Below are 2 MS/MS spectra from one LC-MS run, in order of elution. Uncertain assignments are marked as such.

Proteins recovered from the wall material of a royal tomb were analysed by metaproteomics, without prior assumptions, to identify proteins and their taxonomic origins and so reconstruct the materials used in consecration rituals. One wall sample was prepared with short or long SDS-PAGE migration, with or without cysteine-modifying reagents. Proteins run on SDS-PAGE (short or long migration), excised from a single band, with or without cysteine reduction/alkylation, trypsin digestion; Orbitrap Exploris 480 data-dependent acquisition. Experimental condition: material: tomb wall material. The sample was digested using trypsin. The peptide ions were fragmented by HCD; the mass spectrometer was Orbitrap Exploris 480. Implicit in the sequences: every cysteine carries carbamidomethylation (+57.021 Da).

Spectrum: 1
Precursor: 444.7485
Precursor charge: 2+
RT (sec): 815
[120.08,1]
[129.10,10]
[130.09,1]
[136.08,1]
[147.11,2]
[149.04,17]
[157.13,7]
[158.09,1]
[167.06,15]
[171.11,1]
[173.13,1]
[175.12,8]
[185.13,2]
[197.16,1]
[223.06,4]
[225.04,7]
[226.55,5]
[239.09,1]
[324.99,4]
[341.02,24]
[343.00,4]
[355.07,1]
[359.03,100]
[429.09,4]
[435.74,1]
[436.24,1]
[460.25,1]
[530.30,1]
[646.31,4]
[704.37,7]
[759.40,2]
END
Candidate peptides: {"KIADVADR selected as M+1": 0.75, "other": 0.25}
Fragment matches: 158.09 (y1-NH3); 175.12 (y1); 435.74 (p-NH3 2+); 460.25 (y4); 646.31 (y6); 759.40 (y7)

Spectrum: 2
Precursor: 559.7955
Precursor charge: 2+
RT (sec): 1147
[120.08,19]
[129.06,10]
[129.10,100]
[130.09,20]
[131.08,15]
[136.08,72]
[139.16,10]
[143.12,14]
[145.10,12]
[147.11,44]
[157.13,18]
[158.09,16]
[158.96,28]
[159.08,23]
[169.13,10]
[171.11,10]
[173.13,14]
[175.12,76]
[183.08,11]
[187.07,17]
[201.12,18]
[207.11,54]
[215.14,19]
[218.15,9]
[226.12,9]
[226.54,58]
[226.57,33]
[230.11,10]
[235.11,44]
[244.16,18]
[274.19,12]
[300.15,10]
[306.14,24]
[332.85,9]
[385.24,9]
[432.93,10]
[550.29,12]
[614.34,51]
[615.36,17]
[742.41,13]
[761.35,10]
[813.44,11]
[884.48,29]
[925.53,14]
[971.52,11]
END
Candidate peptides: unassigned